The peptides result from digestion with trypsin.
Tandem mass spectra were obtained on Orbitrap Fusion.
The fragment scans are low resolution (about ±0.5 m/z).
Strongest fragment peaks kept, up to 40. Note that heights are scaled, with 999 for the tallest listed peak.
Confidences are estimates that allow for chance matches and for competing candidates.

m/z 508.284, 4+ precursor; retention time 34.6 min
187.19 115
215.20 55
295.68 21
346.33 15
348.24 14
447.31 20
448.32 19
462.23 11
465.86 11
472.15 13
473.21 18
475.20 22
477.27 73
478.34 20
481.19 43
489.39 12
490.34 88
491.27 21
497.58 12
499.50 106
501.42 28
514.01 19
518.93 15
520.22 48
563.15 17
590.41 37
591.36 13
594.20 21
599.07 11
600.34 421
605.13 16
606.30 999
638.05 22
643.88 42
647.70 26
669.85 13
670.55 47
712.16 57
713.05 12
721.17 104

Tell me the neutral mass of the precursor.
Applying (m/z − 1.00728) × 4 yields 2029.107 Da.

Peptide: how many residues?
Peptide length = 18 residues.

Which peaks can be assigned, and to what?
477.27 -> y_4; 590.41 -> y_5 +I; 295.68 -> y_5(2+); 215.20 -> b_2 +TI; 670.55 -> b_12(2+); 721.17 -> b_13(2+) +T; 187.19 -> a_2; 606.30 -> b_10(2+) or y_16(3+); 478.34 -> y_4+i; 591.36 -> y_5+i

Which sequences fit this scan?
TIEELRDKILGATIENSK
Estimated confidence: 99%